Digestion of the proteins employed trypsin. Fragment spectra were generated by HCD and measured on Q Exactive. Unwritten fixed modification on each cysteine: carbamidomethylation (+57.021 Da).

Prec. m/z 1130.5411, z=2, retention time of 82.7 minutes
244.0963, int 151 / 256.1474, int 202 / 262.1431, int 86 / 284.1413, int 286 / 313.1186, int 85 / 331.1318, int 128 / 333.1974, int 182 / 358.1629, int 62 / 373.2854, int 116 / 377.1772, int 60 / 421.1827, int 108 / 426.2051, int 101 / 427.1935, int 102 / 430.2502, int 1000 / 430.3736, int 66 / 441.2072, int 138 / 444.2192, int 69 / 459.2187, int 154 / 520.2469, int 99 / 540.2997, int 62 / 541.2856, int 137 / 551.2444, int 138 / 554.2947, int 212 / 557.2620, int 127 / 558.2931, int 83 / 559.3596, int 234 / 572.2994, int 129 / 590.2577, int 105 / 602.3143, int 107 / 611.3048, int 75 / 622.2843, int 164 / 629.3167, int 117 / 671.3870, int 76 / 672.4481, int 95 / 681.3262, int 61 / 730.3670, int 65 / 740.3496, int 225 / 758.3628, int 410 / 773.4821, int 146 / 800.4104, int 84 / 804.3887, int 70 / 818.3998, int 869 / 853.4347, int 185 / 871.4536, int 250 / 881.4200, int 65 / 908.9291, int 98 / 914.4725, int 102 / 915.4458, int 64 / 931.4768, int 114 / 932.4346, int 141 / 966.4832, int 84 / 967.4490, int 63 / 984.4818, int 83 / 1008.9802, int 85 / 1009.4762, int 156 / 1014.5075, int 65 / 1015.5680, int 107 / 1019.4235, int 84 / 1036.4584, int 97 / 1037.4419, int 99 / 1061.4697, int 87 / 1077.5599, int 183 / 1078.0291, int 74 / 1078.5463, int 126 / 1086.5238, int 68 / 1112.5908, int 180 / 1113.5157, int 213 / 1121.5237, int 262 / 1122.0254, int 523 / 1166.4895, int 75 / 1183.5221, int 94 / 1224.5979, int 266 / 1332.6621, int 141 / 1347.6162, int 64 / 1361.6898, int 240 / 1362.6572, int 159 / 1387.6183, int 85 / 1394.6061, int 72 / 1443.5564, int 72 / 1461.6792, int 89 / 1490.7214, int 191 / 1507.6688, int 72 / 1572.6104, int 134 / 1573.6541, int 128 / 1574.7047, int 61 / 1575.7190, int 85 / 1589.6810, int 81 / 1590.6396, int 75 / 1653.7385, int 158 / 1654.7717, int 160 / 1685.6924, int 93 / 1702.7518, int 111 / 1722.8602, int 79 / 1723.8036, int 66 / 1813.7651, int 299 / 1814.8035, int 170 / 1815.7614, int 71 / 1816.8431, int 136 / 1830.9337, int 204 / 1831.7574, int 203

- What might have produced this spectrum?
  QDSIYYEHFYNELQPWK
P(correct): 0.99

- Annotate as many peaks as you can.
  333.1974 = y2+ | 430.2502 = y3+ | 558.2931 = y4+ | 671.3870 = y5+ | 914.4725 = y7+ | 1077.5599 = y8+ | 1224.5979 = y9+ | 1361.6898 = y10+ | 681.3262 = y10++ | 1490.7214 = y11+ | 1653.7385 = y12+ | 1816.8431 = y13+ | 908.9291 = y13++ | 1008.9802 = y15++ | 244.0963 = b2+ | 331.1318 = b3+ | 444.2192 = b4+ | 1036.4584 = b8+ | 1183.5221 = b9+ | 1589.6810 = b12+ | 1702.7518 = b13+ | 540.2997 = y4-H2O+ | 541.2856 = y4-NH3+ | 818.3998 = y12-H2O++ | 313.1186 = b3-H2O+ | 426.2051 = b4-H2O+ | 427.1935 = b4-NH3+ | 590.2577 = b5-NH3+ | 1019.4235 = b8-NH3+ | 1166.4895 = b9-NH3+ | 1443.5564 = b11-NH3+ | 1572.6104 = b12-NH3+ | 1685.6924 = b13-NH3+ | 1813.7651 = b14-NH3+ | 1121.5237 = prec-H2O++ | 1122.0254 = prec-NH3++ | 520.2469 = int. YNEL | 1009.4762 = y15++ iso1

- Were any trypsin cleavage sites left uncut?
  Zero.